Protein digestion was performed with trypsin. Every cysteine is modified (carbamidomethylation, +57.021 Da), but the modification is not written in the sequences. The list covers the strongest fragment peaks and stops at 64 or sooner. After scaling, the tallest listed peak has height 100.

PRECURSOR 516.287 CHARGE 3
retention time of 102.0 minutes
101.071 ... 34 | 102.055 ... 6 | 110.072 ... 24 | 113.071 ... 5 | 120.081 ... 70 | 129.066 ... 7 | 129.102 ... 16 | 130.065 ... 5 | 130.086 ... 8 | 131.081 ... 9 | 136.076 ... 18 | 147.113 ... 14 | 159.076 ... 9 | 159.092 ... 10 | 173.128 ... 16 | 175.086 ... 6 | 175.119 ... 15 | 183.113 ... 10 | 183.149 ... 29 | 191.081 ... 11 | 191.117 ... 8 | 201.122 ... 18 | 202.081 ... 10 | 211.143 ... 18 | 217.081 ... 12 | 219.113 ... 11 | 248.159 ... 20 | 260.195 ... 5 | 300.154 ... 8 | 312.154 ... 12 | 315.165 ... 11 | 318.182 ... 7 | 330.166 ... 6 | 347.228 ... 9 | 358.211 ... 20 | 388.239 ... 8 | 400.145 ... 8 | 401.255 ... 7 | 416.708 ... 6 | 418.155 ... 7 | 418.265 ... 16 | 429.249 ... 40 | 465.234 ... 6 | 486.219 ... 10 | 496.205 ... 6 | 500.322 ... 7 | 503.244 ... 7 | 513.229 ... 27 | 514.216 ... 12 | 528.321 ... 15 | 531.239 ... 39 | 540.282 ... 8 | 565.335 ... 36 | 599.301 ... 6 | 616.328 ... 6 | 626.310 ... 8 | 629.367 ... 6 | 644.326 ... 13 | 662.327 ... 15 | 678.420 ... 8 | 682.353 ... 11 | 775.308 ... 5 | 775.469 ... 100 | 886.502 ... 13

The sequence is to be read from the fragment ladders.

Precursor at m/z 516.287 and 3+, hence neutral mass 1545.839 Da.

y series, reading in from the C-terminus, initial value water plus a proton (19.018):
y1 147.113: +128.095 = K
y2 248.159: +101.046 = T
y3 347.228: +99.069 = V
y4 418.265: +71.037 = A
y5 565.335: +147.070 = F
y6 678.420: +113.085 = L/I
y7 775.469: +97.049 = P
Last y -> MH+ (whole peptide): 771.38 = unidentified residues

b series read N-terminus first; origin at a proton (1.007):
b2 201.122: +200.115 = a gap that may be L/I + S, or T + V (this step gives no order)
b3 330.166: +129.044 = E
b5 531.239: +201.073 = a gap that may be N + S (this step gives no order)
b6 644.326: +113.087 = L/I

Joining the ladders at b 644.326 and y 775.469: 128.06 = Q

So far the sequence reads (200.115 Da)E(201.073 Da)LQPLFAVTK, with masses in place of the unread parts. Read L as L or I.

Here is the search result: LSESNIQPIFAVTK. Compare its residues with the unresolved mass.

The gap of 200.115 is LS, calculated 200.116.
The gap of 201.073 is SN, calculated 201.075.
Total: 1545.840 Da calculated, 1545.839 Da from the precursor.

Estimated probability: 0.99
Peak identities:
775.47 y7
120.08 imm(F)
429.25 int PIFA
531.24 b5
565.34 y5
101.07 imm(Q)
183.15 int PI-28
513.23 b5-18
358.21 int PIF
248.16 y2
201.12 b2
211.14 int PI
129.10 y1-18
173.13 a2
418.27 y4
528.32 int PIFAV
147.11 y1
644.33 b6
886.50 y8-17
217.08 int SE
312.15 b3-18
514.22 b5-17
219.11 int FA
315.17 int SNI
183.11 b2-18
202.08 int SN
347.23 y3
130.09 y1-17
191.12 int FA-28
678.42 y6
626.31 b6-18
388.24 y7(2+)
503.24 a5
418.16 int SESN
318.18 int FAV
330.17 b3
102.06 imm(E)
616.33 a6
629.37 int PIFAVT